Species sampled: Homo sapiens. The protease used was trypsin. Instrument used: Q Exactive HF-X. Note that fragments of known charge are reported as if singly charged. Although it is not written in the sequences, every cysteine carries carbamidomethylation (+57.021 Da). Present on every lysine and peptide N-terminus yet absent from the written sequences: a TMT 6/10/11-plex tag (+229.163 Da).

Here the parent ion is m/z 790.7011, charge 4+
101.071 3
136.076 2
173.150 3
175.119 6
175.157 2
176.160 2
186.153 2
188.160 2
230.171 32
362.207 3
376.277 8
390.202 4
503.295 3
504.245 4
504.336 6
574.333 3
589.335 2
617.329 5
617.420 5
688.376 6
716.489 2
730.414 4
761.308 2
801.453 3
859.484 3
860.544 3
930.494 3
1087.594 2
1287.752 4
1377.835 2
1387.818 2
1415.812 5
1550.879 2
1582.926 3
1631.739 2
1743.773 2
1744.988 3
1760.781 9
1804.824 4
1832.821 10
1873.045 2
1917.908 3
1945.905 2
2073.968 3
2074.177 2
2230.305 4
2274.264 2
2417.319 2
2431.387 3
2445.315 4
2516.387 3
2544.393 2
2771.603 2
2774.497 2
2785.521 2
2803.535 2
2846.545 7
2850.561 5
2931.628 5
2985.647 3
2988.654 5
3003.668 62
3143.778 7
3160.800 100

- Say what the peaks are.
  imm(Q)	101.07
imm(Y)	136.08
intact tag	230.17
a1	362.21
y1	376.28
b1	390.20
b2	504.25
y2	504.34
a3	589.34
b3	617.33
y3	617.42
y4	716.49
b4	730.41
b5	801.45
y6	860.54
b6	930.49
b7	1287.75
y8	1377.84
a8	1387.82
b8	1415.81
y11	1744.99
y12	1873.05
y13	2230.31

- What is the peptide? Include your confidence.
  - CNLLAEKQYGFCKGSVIQK, 0.99